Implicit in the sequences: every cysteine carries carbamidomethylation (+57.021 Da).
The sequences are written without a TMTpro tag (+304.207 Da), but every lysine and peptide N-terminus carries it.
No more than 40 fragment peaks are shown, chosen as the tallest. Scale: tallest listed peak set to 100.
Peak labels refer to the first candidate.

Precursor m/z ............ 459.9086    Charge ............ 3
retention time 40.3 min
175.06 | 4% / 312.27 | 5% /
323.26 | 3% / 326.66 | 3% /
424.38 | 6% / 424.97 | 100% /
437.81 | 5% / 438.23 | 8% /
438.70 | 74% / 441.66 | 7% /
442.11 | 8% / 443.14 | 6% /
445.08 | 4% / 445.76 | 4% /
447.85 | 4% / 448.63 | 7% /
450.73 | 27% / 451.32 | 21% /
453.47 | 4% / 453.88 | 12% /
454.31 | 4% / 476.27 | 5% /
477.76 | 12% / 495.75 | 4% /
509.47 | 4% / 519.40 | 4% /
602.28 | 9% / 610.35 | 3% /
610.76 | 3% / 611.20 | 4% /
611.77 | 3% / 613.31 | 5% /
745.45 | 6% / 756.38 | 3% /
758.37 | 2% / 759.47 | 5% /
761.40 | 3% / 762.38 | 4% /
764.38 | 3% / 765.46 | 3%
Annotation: 175.06 (y1), 476.27 (y4), 613.31 (y5), 509.47 (b6^2), 602.28 (b8^2), 477.76 (y8-H2O^2), 453.88 (p-H2O^3)
Proposed sequence: TVM(ox)LHDADR - firm, 99%
Mods: oxidation on M3 | Calculated mass: 1376.7043 Da | Matched intensity: 12% | Protein match: Pyridoxamine 5'-phosphate oxidase (KY5_3530, A0A291QAG1) | Taxon: Streptomyces formicae | Observed mass: 1376.704 Da | Order not fixed by the main ion series: T1-L4, A7-D8

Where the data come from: Taxon: Streptomyces formicae. The sample: material: whole-cell biomass; medium: SFM agar; time: 5 days growth. The enzyme used for digestion was trypsin. Precursors were fragmented using CID; instrument: Orbitrap Eclipse. Fragments were measured at unit resolution, so match them within 0.5 m/z.